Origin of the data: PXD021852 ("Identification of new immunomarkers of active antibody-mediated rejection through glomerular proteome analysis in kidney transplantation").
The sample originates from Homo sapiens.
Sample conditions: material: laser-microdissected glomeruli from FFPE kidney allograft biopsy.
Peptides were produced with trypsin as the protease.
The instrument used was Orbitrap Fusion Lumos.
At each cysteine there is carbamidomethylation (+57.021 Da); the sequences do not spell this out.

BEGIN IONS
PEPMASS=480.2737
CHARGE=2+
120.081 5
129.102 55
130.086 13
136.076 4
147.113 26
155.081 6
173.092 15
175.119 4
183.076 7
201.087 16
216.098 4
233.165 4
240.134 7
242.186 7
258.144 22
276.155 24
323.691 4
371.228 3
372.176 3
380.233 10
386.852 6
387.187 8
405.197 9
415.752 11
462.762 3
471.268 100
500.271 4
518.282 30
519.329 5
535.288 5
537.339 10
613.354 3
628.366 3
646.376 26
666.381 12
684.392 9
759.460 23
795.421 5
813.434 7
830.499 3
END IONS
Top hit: EALKLEEK
Match probability: 99%
Not ruled out: nothing close
Chemical formula: C42H74N10O15
Calculated monoisotopic mass: 958.5335 Da
Matched intensity: 89%
Cleavages seen: 7 of 7
Source protein: Complement C3 (C3, P01024)
Organism: Homo sapiens
Residues whose order the peaks leave open: none
Annotation: 147.113 y1+, 276.155 y2+, 405.197 y3+, 518.282 y4+, 646.376 y5+, 323.691 y5++, 759.460 y6+, 380.233 y6++, 830.499 y7+, 415.752 y7++, 201.087 b2+, 684.392 b6+, 813.434 b7+, 129.102 y1-H2O+, 130.086 y1-NH3+, 258.144 y2-H2O+, 387.187 y3-H2O+, 500.271 y4-H2O+, 628.366 y5-H2O+, 371.228 y6-H2O++, 183.076 b2-H2O+, 537.339 b5-H2O+, 666.381 b6-H2O+, 795.421 b7-H2O+, 173.092 a2+, 471.268 prec-H2O++, 242.186 int. LK, 372.176 int. LEE